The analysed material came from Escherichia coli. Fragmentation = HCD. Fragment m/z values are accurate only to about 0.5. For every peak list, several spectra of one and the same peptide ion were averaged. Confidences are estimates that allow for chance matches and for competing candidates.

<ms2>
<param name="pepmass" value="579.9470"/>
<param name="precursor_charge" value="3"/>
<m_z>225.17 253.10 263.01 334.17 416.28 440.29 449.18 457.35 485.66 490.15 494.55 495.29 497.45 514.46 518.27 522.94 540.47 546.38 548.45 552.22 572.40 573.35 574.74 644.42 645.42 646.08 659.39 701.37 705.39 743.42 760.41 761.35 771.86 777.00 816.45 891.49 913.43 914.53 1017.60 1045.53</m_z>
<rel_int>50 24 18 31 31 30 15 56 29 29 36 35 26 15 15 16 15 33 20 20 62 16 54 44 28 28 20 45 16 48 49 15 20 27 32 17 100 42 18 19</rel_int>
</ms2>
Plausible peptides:
1. AFDFAC(cam)LPN(deam)EGVGLAR | 0.99
Modified residues: carbamidomethylation on C6 and deamidation on N9
Formula: C77H116N20O24S
Monoisotopic mass: 1736.8192 Da
Explained intensity: 39%
Protein: Phosphoenolpyruvate synthase (ppsA, P23538)
Protein positions: 496-511
Order not shown by the fragments: A1-F2, F4-A5, C6-L7, G11-V12, G13-R16
Assigned peaks:
334.17 b(3)
416.28 y(4)
457.35 y(9)^2+
552.22 b(5)
572.40 y(6)
573.35 y(6) isotope
701.37 y(7)
760.41 y(14)^2+
816.45 y(8)
913.43 y(9)
914.53 y(9) isotope